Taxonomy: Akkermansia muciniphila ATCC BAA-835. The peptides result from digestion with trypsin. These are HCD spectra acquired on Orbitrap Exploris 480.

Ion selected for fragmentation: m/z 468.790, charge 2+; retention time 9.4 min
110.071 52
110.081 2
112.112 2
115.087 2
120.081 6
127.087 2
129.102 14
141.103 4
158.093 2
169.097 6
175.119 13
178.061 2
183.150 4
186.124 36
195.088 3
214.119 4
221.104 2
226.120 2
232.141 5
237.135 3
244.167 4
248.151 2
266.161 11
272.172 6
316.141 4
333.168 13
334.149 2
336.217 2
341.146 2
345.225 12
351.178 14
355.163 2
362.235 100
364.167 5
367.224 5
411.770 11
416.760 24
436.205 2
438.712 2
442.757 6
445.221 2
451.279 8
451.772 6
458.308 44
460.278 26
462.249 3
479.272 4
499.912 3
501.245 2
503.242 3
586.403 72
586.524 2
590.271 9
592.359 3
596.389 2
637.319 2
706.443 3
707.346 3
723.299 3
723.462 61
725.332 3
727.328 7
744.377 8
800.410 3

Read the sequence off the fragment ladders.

With a charge of 2+, the precursor at m/z 468.790 amounts to 935.565 Da as a neutral molecule.

y ladder from the C-terminus, baseline water + proton = 19.018:
y1 175.119: +156.101 = R
y2 232.141: +57.022 = G
y3 345.225: +113.084 = L/I
y4 458.308: +113.083 = L/I
y5 586.403: +128.095 = K
y6 723.462: +137.059 = H
Spacing between the final y ion and MH+: 213.11 = a gap (could be G + R, or N + V, in either order)

The b series goes from the N-terminus, and its starting value is a proton (1.007):
b2 214.119: +213.112 = a gap (could be G + R, or N + V, in either order)
b3 351.178: +137.059 = H
b4 479.272: +128.094 = K
b5 592.359: +113.087 = L/I
Last b -> MH+ - H2O (whole peptide): 326.20 = an unresolved gap

Sequence with mass gaps: [213.112]HKLLGR. Leu and Ile weigh the same, so both are written L.

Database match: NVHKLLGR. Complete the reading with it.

NV accounts for the 213.112 gap (calc. 213.111).
Calculated mass 935.566 Da; observed 935.565 Da.

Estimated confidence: confident
Assigned peaks:
110.071  immonium H
158.093  y(1)-NH3
175.119  y(1)
186.124  a(2)
214.119  b(2)
232.141  y(2)
237.135  int(VH)
266.161  int(HK)
333.168  b(3)-H2O
334.149  b(3)-NH3
345.225  y(3)
351.178  b(3)
362.235  y(6)^2
411.770  y(7)^2
451.279  a(4)
458.308  y(4)
460.278  precursor-NH3^2
462.249  b(4)-NH3
479.272  b(4)
586.403  y(5)
592.359  b(5)
706.443  y(6)-NH3
723.462  y(6)